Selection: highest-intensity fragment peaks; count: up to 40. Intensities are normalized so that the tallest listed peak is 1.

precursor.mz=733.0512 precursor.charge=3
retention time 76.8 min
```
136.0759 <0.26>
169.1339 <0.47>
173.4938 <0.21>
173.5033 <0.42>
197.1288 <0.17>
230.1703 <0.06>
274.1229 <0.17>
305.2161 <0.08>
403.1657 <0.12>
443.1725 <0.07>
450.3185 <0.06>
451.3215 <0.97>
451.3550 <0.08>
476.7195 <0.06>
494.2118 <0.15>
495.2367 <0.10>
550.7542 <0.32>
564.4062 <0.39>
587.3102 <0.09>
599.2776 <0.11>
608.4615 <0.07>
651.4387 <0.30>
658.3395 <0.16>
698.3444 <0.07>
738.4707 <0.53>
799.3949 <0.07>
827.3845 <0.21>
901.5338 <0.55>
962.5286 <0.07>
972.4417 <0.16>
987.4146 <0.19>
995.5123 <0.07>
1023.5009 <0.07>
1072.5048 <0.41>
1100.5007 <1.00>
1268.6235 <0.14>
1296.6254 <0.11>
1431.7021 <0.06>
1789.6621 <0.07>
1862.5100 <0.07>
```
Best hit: IC[Carbamidomethyl]EVRPC[Carbamidomethyl]GQPVYSSLK[TMTpro]
Match confidence: 0.99
Modified residues: carbamidomethylation on C2, carbamidomethylation on C7 and a TMTpro tag on K16 | Formula: C89[13C]7H158N24[15N]2O28S2 | Calculated monoisotopic mass: 2196.1356 Da | Precursor mass error: -1.7 ppm | Matched intensity: 75% | Bonds covered: 11 of 15 | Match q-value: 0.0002 | From protein: CCN family member 1 (Ccn1, P18406) | Species: Mus musculus | Neutral mass: 2196.132 Da
Peak labels: [(1100.5007, "b9"), (451.3215, "y1"), (901.5338, "y5"), (738.4707, "y4"), (169.1339, "int. PV-CO"), (1072.5048, "a9"), (564.4062, "y2"), (550.7542, "b9++"), (651.4387, "y3"), (136.0759, "immonium Y"), (274.1229, "b2"), (197.1288, "int. PV"), (658.3395, "b5"), (972.4417, "b8"), (1268.6235, "a11"), (403.1657, "b3"), (599.2776, "b10++"), (1296.6254, "b11"), (305.2161, "cleaved tag"), (443.1725, "int. PC[Carbamidomethyl]GQ"), (962.5286, "y14++")]

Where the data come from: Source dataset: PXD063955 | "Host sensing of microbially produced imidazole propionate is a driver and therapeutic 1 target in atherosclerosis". The sample was obtained from Mus musculus. The protease here was trypsin. The measurements used Orbitrap Fusion as the mass spectrometer and HCD for fragmentation.